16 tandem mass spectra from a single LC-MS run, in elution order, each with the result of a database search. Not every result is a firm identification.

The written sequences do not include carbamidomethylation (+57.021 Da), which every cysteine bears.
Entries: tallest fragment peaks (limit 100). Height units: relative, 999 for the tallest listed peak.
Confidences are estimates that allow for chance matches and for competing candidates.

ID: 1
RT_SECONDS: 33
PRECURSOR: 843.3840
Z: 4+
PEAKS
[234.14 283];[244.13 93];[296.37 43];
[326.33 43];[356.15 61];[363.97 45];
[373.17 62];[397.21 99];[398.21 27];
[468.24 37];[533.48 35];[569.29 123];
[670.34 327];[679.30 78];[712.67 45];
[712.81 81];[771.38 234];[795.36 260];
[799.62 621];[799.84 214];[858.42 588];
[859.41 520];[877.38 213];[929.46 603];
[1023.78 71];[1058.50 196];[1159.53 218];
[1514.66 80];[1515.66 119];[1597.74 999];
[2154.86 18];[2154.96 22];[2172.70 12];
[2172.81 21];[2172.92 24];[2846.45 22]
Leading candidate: no peptide assigned

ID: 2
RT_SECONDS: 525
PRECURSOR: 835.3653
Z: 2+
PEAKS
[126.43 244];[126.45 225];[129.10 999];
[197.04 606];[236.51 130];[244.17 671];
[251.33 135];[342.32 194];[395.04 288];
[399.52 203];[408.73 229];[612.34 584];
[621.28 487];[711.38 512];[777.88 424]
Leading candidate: [Gln->pyro-Glu]-QTWTDNM[Oxidation]SKM[Oxidation]STPK - low, 60%; none of these - low, 40%
Assigned peaks: {"y2": 244.17, "y1-H2O": 129.10}

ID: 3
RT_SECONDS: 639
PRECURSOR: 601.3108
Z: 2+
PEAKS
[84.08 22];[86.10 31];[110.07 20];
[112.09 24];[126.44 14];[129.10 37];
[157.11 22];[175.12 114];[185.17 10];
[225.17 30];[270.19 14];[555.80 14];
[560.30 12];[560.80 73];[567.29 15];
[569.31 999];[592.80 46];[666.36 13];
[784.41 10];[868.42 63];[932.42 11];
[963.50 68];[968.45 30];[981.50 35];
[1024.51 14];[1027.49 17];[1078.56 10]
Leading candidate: none found

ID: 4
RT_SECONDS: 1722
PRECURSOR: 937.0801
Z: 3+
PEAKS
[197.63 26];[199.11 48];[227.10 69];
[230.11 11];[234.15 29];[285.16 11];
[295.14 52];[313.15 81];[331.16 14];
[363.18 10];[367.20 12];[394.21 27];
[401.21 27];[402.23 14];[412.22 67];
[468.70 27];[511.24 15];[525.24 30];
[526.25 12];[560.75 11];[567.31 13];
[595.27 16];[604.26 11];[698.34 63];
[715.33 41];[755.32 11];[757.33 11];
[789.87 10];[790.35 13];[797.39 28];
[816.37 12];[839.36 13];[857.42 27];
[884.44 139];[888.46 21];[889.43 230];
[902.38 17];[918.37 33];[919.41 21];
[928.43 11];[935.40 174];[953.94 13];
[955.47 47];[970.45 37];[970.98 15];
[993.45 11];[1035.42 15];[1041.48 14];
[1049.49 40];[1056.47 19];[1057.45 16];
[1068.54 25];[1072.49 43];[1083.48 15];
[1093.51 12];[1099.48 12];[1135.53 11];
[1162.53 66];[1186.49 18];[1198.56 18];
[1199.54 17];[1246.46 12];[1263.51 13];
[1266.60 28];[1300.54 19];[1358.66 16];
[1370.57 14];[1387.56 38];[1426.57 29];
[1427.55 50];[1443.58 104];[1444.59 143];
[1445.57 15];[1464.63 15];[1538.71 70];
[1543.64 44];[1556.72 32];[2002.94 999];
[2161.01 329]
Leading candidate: none found

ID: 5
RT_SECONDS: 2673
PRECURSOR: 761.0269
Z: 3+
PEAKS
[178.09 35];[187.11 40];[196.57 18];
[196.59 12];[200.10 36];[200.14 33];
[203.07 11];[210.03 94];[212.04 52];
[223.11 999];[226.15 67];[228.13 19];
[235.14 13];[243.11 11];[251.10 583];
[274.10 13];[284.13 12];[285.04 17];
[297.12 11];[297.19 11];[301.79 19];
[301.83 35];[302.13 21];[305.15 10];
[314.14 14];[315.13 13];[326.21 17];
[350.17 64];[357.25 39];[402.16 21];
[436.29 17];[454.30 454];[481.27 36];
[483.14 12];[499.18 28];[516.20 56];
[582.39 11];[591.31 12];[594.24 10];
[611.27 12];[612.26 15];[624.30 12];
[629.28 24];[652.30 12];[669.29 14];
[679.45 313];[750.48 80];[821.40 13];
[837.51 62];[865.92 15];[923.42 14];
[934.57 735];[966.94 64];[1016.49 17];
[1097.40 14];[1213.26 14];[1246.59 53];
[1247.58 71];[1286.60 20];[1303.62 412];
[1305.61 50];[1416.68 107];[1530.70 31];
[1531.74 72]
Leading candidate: no confident match

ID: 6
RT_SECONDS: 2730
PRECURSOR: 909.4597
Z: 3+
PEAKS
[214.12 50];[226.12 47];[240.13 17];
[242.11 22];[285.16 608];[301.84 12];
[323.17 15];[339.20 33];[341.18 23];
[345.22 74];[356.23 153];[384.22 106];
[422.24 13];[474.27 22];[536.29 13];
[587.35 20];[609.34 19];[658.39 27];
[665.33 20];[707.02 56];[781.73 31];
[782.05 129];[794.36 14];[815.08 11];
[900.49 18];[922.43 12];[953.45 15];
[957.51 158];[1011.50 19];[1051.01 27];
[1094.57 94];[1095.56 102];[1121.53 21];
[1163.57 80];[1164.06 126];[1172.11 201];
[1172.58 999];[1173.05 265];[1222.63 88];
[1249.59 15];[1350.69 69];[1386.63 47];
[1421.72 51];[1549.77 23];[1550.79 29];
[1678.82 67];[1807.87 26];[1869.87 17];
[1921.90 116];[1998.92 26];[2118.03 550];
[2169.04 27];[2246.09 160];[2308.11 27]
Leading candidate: unassigned

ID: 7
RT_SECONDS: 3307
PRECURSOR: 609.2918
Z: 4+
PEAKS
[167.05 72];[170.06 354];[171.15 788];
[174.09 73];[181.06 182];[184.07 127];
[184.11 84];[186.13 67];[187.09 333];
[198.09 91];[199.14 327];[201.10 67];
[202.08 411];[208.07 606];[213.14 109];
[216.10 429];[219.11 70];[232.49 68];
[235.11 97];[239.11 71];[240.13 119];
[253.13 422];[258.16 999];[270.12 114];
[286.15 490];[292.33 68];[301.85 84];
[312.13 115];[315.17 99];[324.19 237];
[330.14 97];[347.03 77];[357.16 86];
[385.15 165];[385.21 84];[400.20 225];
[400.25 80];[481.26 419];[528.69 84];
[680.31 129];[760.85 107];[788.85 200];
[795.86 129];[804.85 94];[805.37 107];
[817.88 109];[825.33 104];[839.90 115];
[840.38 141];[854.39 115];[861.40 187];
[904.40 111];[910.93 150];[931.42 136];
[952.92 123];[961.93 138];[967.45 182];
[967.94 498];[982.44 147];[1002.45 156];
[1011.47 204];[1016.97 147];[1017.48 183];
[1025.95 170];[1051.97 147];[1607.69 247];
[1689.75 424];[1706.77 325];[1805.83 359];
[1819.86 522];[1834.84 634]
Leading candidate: unassigned

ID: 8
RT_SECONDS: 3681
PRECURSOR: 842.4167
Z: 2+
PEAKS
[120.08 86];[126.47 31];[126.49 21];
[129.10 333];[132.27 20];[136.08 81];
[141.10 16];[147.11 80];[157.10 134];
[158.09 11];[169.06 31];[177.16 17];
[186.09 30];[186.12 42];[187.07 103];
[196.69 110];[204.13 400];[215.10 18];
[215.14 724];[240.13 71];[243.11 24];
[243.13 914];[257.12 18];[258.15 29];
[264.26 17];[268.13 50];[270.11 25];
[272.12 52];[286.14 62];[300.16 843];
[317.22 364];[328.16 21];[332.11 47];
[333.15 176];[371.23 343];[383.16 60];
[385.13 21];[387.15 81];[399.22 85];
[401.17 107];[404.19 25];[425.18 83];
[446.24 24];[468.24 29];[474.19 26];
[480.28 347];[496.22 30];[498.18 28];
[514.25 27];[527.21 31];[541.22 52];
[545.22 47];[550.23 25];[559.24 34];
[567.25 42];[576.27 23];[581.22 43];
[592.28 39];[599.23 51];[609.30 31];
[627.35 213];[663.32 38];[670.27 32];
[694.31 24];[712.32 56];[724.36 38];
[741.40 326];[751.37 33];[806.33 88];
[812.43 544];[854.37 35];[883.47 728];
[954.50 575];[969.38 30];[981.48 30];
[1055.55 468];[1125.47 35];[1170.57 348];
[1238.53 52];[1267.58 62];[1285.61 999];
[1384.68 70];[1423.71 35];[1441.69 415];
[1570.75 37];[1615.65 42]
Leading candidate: unidentified

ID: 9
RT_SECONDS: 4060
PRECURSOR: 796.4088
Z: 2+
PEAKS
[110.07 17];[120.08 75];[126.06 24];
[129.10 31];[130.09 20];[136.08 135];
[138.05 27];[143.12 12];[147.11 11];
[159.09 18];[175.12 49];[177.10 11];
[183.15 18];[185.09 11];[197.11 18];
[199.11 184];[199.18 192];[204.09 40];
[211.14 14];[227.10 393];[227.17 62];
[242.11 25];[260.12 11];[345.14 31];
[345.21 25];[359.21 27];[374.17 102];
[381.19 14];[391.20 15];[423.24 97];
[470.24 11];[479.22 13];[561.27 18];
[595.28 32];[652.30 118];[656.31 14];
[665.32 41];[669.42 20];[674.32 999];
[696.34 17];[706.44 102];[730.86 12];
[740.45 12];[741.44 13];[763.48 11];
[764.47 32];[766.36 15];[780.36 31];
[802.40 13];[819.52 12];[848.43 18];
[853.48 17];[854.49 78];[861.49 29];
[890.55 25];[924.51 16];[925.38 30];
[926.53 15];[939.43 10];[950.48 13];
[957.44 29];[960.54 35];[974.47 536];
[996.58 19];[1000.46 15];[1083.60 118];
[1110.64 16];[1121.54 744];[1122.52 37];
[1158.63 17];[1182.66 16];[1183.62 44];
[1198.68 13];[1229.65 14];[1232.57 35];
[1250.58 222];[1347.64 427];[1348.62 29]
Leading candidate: unassigned

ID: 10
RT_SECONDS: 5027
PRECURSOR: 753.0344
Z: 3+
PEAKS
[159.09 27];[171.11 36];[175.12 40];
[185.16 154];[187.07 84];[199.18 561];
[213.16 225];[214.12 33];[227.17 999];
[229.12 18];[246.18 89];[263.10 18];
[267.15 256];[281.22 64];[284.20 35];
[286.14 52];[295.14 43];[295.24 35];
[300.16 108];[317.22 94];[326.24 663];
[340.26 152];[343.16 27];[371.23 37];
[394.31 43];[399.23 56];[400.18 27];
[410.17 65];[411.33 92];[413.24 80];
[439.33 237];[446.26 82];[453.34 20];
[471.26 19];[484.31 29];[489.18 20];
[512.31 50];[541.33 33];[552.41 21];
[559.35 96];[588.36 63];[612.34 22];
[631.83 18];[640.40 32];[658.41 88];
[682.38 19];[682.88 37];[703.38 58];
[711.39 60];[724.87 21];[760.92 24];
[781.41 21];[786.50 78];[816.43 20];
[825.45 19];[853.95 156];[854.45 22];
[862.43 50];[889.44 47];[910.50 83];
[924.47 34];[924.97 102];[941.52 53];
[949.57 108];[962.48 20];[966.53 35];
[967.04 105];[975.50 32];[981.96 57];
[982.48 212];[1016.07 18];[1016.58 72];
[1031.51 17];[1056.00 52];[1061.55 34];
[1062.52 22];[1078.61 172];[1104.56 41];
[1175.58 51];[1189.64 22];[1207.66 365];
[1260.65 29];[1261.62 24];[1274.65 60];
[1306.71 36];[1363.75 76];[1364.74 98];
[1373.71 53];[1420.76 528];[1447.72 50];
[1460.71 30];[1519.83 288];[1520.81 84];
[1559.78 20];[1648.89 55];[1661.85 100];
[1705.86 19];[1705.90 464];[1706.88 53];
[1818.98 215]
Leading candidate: FFDADTLWTLAASDDASVRR - medium, 75%; none of these - very low, 25%
Assigned peaks: {"y1": 175.12, "y5": 588.36, "y6": 703.38, "y13": 1447.72, "y15": 1661.85, "y17(2+)": 924.47, "y18(2+)": 981.96, "b2": 295.14, "b3": 410.17, "a2": 267.15, "imm(W)": 159.09}
Looks chimeric with: ILVLLGEVGGVEEYKVIEAVK [z=3] - b2 227.17, y2 246.18, y3 317.22, b3 326.24, b4 439.33, y4 446.26, b5 552.41, y5 559.35, y6 658.41, y8 949.57, y9 1078.61, y10 1207.66, y12 1363.75, y13 1420.76, y14 1519.83, y15 1648.89, y16 1705.90, y17 1818.98

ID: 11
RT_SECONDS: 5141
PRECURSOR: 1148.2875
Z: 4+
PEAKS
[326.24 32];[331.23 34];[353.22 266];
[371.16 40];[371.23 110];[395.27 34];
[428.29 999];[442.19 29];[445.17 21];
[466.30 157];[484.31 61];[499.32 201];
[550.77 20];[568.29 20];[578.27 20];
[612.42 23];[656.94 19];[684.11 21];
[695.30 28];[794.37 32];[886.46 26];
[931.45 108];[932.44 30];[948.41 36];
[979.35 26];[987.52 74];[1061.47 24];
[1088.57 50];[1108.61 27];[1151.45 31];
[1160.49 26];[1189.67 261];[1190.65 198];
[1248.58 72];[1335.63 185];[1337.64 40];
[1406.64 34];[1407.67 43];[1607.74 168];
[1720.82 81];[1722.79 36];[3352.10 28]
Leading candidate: unidentified

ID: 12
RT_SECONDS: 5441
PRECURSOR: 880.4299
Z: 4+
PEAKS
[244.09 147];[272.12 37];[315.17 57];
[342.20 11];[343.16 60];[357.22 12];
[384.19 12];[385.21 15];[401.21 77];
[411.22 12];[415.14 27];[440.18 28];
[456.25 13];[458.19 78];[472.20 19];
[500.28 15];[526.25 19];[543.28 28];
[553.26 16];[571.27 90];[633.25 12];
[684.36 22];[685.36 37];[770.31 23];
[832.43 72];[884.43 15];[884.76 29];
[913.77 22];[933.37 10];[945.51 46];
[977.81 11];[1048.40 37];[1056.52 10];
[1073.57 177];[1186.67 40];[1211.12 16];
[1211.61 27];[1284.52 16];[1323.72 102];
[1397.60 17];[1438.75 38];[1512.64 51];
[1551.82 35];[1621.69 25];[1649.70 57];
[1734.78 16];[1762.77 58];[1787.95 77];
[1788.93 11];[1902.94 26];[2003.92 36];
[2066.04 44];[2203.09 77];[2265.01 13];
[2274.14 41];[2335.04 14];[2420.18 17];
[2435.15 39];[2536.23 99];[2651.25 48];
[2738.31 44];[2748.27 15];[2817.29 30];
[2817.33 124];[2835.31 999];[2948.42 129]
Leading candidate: not identified

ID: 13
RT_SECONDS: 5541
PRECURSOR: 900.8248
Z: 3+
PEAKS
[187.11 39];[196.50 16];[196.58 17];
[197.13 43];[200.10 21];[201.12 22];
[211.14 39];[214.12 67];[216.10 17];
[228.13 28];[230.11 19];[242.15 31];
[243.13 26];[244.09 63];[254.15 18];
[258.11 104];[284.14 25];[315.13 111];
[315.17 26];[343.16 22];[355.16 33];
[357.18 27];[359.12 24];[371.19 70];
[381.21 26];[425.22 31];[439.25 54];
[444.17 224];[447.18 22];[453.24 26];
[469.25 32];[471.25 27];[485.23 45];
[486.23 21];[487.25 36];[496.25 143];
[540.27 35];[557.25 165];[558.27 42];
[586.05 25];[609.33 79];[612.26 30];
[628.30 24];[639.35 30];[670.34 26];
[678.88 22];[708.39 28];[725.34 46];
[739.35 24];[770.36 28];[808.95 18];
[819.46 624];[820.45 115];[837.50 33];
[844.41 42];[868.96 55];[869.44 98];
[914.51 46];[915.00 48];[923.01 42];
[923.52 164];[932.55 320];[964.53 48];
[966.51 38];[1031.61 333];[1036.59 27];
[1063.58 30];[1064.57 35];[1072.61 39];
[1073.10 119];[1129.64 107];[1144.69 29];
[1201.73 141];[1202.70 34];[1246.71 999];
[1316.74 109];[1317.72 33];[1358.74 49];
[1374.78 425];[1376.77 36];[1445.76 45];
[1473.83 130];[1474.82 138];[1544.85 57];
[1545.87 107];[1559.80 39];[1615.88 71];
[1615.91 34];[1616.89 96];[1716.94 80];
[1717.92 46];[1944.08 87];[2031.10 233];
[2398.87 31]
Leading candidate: not identified
Seems to contain ions of: AAVNEDGLVIPLIDFSK [z=2] - b3 242.15, y3 381.21, b5 485.23, y5 609.33, b8 770.36, y7 819.46, b9 869.44, y8 932.55, y9 1031.61, y10 1144.69

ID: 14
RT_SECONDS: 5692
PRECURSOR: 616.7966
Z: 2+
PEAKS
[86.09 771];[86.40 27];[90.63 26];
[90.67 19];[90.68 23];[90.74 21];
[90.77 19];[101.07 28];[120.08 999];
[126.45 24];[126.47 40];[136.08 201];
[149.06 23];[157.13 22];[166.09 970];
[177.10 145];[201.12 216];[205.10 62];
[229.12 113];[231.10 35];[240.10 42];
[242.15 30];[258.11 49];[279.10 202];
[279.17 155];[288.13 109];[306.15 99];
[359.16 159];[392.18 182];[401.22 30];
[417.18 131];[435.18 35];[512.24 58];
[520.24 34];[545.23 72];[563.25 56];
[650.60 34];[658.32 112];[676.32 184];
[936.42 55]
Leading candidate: no peptide assigned

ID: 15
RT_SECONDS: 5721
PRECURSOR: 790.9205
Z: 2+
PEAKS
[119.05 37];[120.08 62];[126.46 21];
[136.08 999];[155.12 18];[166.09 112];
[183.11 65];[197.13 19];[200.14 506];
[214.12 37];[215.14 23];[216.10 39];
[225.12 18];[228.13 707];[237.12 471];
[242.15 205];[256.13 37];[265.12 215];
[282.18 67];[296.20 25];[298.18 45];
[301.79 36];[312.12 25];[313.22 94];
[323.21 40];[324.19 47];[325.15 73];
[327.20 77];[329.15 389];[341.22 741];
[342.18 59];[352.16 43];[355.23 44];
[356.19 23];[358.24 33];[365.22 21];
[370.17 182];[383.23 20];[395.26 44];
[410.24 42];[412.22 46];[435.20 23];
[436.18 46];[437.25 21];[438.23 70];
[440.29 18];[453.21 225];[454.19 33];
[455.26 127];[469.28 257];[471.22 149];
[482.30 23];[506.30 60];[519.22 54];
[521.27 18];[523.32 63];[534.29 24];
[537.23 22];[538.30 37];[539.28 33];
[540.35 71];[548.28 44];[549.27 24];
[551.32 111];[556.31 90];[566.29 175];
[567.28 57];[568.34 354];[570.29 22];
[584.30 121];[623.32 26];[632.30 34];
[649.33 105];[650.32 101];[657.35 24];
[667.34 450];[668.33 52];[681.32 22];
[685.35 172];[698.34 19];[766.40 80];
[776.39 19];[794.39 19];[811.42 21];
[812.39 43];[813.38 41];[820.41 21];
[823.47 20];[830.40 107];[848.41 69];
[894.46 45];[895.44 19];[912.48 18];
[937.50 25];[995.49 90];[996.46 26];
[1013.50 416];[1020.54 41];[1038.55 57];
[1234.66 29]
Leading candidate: unidentified

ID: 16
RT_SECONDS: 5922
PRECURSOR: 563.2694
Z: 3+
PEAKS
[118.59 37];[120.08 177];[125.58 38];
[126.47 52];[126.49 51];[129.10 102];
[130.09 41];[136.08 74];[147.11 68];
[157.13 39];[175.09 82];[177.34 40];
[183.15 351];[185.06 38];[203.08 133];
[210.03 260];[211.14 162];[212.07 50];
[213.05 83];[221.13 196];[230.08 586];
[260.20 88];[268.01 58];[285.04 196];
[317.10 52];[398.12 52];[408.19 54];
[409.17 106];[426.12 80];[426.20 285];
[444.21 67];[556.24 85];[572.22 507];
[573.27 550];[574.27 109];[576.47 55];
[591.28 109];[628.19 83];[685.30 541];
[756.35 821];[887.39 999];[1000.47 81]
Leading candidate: not identified

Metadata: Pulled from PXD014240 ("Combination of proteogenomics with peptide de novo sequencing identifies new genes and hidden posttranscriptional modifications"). The material is from Sordaria macrospora. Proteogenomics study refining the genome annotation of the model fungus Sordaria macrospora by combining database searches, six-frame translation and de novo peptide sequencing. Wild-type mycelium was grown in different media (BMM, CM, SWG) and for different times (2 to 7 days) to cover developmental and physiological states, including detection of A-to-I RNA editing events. Experimental condition: strain: R19027 (wild type); genotype: wild type; genome: PRJNA391581; material: mycelium; time: 7 days; medium: BMM liquid medium; method: trypsin digestion, pH 8. The proteins had been digested by trypsin.